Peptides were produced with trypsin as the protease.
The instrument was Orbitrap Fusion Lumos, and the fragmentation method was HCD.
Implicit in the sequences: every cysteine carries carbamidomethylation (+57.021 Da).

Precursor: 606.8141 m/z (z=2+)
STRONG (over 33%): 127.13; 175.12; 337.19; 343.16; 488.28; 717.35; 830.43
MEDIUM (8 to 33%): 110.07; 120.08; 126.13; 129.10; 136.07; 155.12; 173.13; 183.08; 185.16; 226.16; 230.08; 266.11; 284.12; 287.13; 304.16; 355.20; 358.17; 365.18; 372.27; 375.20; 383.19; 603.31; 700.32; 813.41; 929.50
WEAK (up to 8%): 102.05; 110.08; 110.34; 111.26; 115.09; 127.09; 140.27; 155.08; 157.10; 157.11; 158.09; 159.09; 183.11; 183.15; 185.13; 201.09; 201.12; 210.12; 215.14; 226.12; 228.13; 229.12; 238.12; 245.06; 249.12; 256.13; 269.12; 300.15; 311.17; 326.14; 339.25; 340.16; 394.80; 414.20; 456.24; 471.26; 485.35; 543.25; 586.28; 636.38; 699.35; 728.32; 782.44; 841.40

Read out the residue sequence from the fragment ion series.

At charge 2+, a precursor m/z of 606.8141 gives a neutral mass of 1211.614 Da.

The y series is read from the C-terminus and starts from water plus a proton (19.018):
y1 175.12: +156.10 = R
y2 304.16: +129.04 = E
y3 375.20: +71.04 = A
y4 488.28: +113.08 = L/I
y5 603.31: +115.03 = D
y6 717.35: +114.04 = N
y7 830.43: +113.08 = L/I
y8 929.50: +99.07 = V
Beyond the last y ion, up to the whole peptide (MH+): 283.12 = possibly P + W

Start at 1.007 (a proton) and follow the b series from the N-terminus:
b? 183.08: +182.07 = a gap, left open
b? 284.12: +101.04 = T
b? 383.19: +99.07 = V

These steps get as far as <182.07>TVLNDLAER, leaving the gaps open. L = Leu or Ile.

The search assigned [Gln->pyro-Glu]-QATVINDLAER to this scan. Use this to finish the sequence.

[Gln->pyro-Glu]-QA accounts for the 182.07 gap (calc. 182.069).
Its calculated mass is 1211.615 Da, and the precursor gives 1211.614.

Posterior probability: 99%
Annotated peaks: 175.12 = y1+ | 304.16 = y2+ | 375.20 = y3+ | 488.28 = y4+ | 603.31 = y5+ | 717.35 = y6+ | 830.43 = y7+ | 929.50 = y8+ | 183.08 = b2+ | 284.12 = b3+ | 383.19 = b4+ | 157.11 = y1-H2O+ | 158.09 = y1-NH3+ | 287.13 = y2-NH3+ | 358.17 = y3-NH3+ | 471.26 = y4-NH3+ | 586.28 = y5-NH3+ | 700.32 = y6-NH3+ | 813.41 = y7-NH3+ | 266.11 = b3-H2O+ | 365.18 = b4-H2O+ | 155.08 = a2+ | 256.13 = a3+ | 355.20 = a4+ | 173.13 = int TV-CO | 183.11 = int TV-H2O | 185.13 = int LA | 201.09 = int AE | 201.12 = int TV | 228.13 = int IN | 230.08 = int ND | 300.15 = int DLA | 343.16 = int IND | 414.20 = int NDLA | 456.24 = int INDL | 102.05 = imm. E